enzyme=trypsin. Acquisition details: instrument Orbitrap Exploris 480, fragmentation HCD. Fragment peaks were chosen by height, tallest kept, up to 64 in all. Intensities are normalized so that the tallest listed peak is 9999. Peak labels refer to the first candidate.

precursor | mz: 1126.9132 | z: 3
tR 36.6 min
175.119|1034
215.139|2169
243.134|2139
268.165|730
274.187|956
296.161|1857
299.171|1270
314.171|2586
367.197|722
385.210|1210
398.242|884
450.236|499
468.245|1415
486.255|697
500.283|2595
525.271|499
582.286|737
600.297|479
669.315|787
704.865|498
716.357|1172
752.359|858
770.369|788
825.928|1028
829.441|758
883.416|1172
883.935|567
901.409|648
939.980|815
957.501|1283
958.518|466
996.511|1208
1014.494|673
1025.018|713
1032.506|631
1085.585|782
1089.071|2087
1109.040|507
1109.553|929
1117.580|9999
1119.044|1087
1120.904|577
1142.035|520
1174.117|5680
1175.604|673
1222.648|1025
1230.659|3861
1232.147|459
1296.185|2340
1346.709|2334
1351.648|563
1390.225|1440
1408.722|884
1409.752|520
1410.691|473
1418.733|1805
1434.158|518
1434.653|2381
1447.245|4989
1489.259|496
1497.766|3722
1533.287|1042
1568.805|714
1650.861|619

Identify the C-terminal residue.
R, arginine.

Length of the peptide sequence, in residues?
Its length is 32 residues.

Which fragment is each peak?
m/z 175.119: y1
m/z 274.187: y2
m/z 500.283: y4
m/z 716.357: y6
m/z 829.441: y7
m/z 957.501: y8
m/z 1085.585: y9
m/z 1222.648: y10
m/z 1408.722: y12
m/z 704.865: y12++
m/z 1650.861: y14
m/z 825.928: y14++
m/z 939.980: y16++
m/z 996.511: y17++
m/z 1089.071: y19++
m/z 1117.580: y20++
m/z 1174.117: y21++
m/z 1230.659: y22++
m/z 1296.185: y23++
m/z 1346.709: y24++
m/z 1390.225: y25++
m/z 1418.733: y26++
m/z 1447.245: y27++
m/z 1497.766: y28++
m/z 1533.287: y29++
m/z 1568.805: y30++
m/z 243.134: b2
m/z 314.171: b3
m/z 385.210: b4
m/z 486.255: b5
m/z 600.297: b7
m/z 1032.506: b11
m/z 1489.259: y28-NH3++
m/z 296.161: b3-H2O
m/z 367.197: b4-H2O
m/z 468.245: b5-H2O
m/z 525.271: b6-H2O
m/z 582.286: b7-H2O
m/z 669.315: b8-H2O
m/z 770.369: b9-H2O
m/z 901.409: b10-H2O
m/z 1014.494: b11-H2O
m/z 215.139: a2
m/z 1120.904: parent-H2O+++
m/z 299.171: internal-GQI

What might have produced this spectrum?
ELAATGGSTMLIGGQILDLEGEHKQLSEPEVR
Assignment confidence: very strong

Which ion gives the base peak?
The peak at m/z 1117.580 belongs to y20++, i.e. the last 20 residues (GGQILDLEGEHKQLSEPEVR), charge 2+.

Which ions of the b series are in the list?
b2, b3, b4, b5, b7 and b11.

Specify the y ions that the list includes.
y1, y2, y4, y6, y7, y8, y9, y10, y12, y14, y16, y17, y19, y20, y21, y22, y23, y24, y25, y26, y27, y28, y29 and y30.